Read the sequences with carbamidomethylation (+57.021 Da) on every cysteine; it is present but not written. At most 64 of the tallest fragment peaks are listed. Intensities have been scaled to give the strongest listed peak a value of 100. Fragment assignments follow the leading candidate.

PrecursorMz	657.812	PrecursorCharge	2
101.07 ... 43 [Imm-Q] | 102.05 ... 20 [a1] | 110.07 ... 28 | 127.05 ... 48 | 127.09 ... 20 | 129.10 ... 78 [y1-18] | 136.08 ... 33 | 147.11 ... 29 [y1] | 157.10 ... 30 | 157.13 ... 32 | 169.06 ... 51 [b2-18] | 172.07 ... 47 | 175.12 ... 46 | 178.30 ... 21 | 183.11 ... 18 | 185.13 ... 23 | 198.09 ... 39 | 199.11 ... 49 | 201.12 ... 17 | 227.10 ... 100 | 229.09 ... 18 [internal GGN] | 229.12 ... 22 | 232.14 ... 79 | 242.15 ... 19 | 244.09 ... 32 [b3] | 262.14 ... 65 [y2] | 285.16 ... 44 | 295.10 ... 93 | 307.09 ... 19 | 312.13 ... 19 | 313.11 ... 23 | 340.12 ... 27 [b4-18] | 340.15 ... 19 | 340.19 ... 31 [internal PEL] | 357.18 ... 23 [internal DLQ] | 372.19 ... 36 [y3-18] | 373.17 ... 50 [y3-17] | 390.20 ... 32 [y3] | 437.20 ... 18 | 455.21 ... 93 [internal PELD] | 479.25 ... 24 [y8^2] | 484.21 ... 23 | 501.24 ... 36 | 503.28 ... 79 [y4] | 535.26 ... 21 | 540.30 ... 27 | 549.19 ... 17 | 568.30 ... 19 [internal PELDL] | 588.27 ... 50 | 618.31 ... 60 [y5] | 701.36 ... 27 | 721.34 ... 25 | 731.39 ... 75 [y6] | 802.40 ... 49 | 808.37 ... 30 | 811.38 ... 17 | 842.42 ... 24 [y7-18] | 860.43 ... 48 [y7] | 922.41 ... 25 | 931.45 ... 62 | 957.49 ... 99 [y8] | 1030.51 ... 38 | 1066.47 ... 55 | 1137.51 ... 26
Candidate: EGGNPELDLQDK, probability 0.99
Modified residues: none
Elemental formula: C54H87N15O23
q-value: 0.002
Taxon: Scylla paramamosain
Precursor neutral mass: 1313.609 Da

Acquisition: The sample under study is from Scylla paramamosain. Proteins were digested with trypsin. How were the spectra acquired? On Orbitrap Fusion Lumos, using HCD.